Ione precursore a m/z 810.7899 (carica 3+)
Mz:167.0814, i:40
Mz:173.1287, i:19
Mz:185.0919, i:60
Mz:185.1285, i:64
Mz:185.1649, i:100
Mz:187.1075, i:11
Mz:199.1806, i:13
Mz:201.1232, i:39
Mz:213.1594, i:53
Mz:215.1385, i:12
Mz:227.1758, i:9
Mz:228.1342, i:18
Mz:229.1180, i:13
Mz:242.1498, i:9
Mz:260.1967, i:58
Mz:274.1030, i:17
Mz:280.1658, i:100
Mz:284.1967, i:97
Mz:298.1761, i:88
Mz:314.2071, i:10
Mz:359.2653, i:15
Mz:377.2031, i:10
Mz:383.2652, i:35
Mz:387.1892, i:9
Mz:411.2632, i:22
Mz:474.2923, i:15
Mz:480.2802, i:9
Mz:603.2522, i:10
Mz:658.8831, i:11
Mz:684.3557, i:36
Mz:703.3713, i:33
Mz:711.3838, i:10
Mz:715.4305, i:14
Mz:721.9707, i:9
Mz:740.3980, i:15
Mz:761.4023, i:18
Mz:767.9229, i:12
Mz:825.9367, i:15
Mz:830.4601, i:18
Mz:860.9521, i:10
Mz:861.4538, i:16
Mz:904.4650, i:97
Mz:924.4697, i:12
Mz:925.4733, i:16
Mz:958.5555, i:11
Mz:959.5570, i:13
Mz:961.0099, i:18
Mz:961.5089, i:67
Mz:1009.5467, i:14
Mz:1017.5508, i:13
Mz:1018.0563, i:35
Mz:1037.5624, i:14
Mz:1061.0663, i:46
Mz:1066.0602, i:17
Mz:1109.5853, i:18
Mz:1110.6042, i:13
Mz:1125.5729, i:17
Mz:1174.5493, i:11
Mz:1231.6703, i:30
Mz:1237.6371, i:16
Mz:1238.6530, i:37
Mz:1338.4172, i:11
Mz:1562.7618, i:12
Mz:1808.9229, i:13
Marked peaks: 260.20 -> y2+ +LK, 359.27 -> y3+ +V, 474.29 -> y4+ +D, 715.43 -> y6+ +QL, 830.46 -> y7+ +D, 958.56 -> y8+ +K, 1231.67 -> y10+ +C[+57.0215]L, 767.92 -> y12++ +LW[+3.9949], 860.95 -> y14++ +AD, 904.47 -> y15++ +S, 961.01 -> y16++ +L, 1017.55 -> y17++ +L, 1061.07 -> y18++ +S, 1109.59 -> y19++ +P, 213.16 -> b2+ +LV, 185.16 -> a2+, 274.10 -> internal SAD, 280.17 -> internal PSL-H2O, 298.18 -> internal PSL, 314.21 -> internal SLL, 387.19 -> internal LSAD, 411.26 -> internal PSLL, 861.45 -> y14++ M+1
Possible peptides: {"LVPSLLSADLW[+3.9949]C[+57.0215]LKDQLDVLK": "very likely"}
Chemical formula: C110H184N26O33S; Theoretical neutral mass: 2429.3240 Da; Protein match: Ribulose-phosphate 3-epimerase (rpe, B5Y7I5); Position in protein: 4-24; Protein's organism: Coprothermobacter proteolyticus; Measured neutral mass: 2429.348 Da

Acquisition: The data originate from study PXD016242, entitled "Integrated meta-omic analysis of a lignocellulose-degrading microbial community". Proteins were proteolysed with trypsin. Which instrument and fragmentation? Q Exactive and HCD.